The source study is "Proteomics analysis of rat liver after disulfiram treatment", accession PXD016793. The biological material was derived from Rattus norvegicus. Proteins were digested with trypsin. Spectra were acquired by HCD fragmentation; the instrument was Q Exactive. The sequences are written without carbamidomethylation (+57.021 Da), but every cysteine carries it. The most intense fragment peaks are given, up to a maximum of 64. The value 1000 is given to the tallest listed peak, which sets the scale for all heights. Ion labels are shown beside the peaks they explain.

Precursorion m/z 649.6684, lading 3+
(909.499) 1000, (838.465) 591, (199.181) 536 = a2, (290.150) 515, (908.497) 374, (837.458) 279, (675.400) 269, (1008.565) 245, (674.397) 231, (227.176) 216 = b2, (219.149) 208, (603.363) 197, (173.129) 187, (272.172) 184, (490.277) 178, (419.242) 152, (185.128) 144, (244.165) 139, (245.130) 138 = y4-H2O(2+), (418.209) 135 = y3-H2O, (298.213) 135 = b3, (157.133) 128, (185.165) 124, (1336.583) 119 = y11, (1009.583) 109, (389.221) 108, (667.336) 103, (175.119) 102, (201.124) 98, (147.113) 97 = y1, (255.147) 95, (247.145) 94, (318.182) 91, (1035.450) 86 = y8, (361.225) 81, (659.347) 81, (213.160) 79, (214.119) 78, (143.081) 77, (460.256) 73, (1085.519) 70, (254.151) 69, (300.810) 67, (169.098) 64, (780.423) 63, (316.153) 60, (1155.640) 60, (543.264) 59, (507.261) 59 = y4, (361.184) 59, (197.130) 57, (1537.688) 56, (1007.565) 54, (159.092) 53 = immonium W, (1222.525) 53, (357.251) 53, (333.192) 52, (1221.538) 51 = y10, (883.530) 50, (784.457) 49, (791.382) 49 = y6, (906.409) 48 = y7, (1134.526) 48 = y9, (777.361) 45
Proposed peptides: {"LIALSIDSVEDHFAW[Oxidation]SK": 0.70}